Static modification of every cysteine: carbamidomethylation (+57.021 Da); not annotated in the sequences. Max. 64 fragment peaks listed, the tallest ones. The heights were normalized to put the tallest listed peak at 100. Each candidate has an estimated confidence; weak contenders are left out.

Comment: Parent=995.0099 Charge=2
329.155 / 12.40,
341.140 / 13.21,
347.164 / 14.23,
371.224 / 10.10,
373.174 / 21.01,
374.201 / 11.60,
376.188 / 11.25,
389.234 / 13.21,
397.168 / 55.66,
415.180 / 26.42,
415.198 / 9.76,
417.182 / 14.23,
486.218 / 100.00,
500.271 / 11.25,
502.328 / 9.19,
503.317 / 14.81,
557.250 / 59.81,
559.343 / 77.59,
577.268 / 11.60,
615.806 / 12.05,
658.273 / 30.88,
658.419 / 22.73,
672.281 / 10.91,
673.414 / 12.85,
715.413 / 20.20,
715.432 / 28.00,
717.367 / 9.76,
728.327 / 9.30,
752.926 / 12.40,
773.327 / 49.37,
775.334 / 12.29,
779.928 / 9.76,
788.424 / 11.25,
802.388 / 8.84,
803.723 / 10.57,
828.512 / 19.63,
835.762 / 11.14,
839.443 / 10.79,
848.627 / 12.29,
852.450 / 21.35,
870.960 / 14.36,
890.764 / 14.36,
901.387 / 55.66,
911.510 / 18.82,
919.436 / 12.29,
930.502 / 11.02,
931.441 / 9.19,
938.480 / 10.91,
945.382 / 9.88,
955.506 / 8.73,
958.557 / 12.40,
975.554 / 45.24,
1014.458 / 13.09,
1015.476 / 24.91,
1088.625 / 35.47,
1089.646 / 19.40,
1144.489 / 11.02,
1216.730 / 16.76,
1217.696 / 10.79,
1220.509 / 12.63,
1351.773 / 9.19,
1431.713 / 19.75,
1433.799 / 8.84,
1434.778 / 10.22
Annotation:
371.224  y3-H2O+
389.234  y3+
397.168  b4-H2O+
415.180  b4+
486.218  b5+
502.328  y4+
557.250  b6+
559.343  y5+
658.419  y6+
672.281  b7+
715.432  y7+
773.327  b8+
828.512  y8+
852.450  y16++
901.387  b9+
938.480  y18++
975.554  y9+
1014.458  b10+
1088.625  y10+
1144.489  b11-NH3+
Hits:
#1 (+42.01)-AATEAADTQLM(+15.99)LGVGLIEK (prob. 99%)
Modifications: acetylation on the N-terminus and oxidation on M11
Theoretical neutral mass: 1988.0136 Da
Error: -4.2 ppm
Share of listed intensity explained: 54%
Bonds covered: 15 of 18
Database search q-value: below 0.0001
Protein match: DENN domain containing 10 (DENND10, E1BF38)
Observed mass: 1988.005 Da

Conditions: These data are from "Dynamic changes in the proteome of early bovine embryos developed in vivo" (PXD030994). Sample: Bos taurus. Protein cleavage by trypsin. Instrument = timsTOF Pro.